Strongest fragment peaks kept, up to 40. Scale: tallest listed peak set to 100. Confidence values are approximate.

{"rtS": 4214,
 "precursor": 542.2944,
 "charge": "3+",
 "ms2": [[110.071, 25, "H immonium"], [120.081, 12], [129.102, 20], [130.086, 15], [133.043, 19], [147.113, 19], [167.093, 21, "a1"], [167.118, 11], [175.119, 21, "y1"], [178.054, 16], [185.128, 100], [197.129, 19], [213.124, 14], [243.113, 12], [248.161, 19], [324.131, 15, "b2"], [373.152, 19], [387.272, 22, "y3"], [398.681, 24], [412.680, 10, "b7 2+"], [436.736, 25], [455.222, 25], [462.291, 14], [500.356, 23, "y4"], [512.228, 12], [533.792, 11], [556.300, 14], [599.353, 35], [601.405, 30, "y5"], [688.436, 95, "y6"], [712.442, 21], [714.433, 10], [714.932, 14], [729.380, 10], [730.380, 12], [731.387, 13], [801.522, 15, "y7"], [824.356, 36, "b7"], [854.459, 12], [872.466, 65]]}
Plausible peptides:
1) (+57.02)-HEKEDGAISTIVLR | low, 45%
2) H(+57.02)EKEDGAISTIVLR | very low, 20%
3) HE(+57.02)KEDGAISTIVLR | very low, 10%

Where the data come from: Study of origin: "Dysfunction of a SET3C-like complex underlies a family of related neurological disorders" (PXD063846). Species: Mus musculus. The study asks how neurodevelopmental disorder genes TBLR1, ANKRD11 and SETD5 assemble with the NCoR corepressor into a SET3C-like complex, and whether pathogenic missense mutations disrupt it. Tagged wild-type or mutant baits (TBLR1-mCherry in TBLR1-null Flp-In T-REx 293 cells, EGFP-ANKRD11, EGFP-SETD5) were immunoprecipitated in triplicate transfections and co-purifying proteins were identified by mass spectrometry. Recorded for this sample: strain: Flp-In T-REx 293; material: cells; genotype: TBLR1 knockout; treatment: bait: wild-type TBLR1-mCherry. Protein cleavage by trypsin. Fragmented by HCD.